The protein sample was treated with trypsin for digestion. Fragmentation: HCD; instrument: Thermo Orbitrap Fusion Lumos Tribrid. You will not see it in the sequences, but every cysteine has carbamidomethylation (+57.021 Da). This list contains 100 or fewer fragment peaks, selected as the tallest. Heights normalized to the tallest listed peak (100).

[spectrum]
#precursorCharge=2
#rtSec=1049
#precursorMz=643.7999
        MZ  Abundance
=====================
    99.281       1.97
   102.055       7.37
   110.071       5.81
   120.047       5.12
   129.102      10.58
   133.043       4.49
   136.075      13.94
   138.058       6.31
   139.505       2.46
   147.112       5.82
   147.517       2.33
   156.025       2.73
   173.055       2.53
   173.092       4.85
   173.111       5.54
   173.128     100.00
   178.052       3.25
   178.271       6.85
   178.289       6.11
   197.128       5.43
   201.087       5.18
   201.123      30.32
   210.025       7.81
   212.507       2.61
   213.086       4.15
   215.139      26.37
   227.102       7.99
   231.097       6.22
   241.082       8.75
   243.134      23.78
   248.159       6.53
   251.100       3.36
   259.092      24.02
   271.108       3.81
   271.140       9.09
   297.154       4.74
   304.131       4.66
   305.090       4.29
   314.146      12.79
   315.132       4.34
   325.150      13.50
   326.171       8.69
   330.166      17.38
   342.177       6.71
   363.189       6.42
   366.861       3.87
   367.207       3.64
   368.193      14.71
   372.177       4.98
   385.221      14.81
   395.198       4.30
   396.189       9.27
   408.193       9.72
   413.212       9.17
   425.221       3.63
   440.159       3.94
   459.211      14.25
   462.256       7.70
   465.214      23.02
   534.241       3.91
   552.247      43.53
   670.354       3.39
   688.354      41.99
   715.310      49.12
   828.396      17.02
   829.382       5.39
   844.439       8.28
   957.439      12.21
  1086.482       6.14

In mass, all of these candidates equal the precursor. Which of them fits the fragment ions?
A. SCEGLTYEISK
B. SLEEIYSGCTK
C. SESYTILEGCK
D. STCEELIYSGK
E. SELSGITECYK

Choice B (SLEEIYSGCTK). Matching b and y ions: 1 for A, 12 for B, 1 for C, 1 for D and 4 for E.

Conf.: confident
Assigned peaks: 102.055 (immonium E), 129.102 (y1-H2O), 133.043 (immonium C(cam)), 136.075 (immonium Y), 147.112 (y1), 173.128 (a2), 201.123 (b2), 215.139 (int LE-CO), 231.097 (int EE-CO), 241.082 (int EE-H2O), 243.134 (int LE), 248.159 (y2), 259.092 (int EE), 305.090 (int SGC), 330.166 (b3), 372.177 (int LEE), 408.193 (y3), 459.211 (b4), 465.214 (y4), 534.241 (y5-H2O), 552.247 (y5), 715.310 (y6), 828.396 (y7), 957.439 (y8), 1086.482 (y9)